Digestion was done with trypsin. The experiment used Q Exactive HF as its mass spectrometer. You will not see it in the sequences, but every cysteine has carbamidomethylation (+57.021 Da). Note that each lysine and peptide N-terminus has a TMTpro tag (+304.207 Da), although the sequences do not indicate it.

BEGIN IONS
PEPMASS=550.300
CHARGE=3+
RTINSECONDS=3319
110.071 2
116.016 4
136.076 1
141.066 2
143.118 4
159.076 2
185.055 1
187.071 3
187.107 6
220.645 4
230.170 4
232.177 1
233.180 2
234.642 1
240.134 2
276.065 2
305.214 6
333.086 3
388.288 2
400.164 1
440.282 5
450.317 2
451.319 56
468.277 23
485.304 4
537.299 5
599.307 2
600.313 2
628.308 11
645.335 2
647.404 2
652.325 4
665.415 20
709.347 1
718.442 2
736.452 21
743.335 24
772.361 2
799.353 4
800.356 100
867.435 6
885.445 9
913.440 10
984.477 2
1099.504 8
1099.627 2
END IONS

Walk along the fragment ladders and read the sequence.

Since the precursor at m/z 550.300 has charge 3+, its neutral mass is 1647.878 Da.

From a start of water plus a proton (19.018), the y ions read from the C-terminal end:
y1 451.319: +432.301 = K(+304.21)
y3 665.415: +214.096 = a gap that could be D + V
y4 736.452: +71.037 = A
The whole peptide (MH+) lies 912.43 above the last y ion, matching an unassigned stretch

b ladder, read from the N-terminal end, beginning with a proton (1.007):
b1 468.277: +467.270 = Y with the terminal +304.21
b2 628.308: +160.031 = C(+57.02)
b3 743.335: +115.027 = D
b4 800.356: +57.021 = G
b5 913.440: +113.084 = L/I
b6 984.477: +71.037 = A
b7 1099.504: +115.027 = D
What is left from the last b ion to MH+ less water: 531.37 = a gap that could be K(+304.21) + V

From b 1099.504, y 451.319 and the neutral mass: 99.07 = V

Match: YCDGIADVK, calculated mass 1647.879 Da. These steps cannot tell L from I.

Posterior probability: 99%
Ions assigned:
y1: 451.319
y3: 665.415
y4: 736.452
b1: 468.277
b2: 628.308
b3: 743.335
b4: 800.356
b5: 913.440
b6: 984.477
b7: 1099.504
y3-H2O: 647.404
y4-H2O: 718.442
a1: 440.282
a2: 600.313
a4: 772.361
a5: 885.445
internal AD-CO: 159.076
internal AD: 187.071
internal CD: 276.065
internal CDG: 333.086
Imm-Y: 136.076
tag ion: 305.214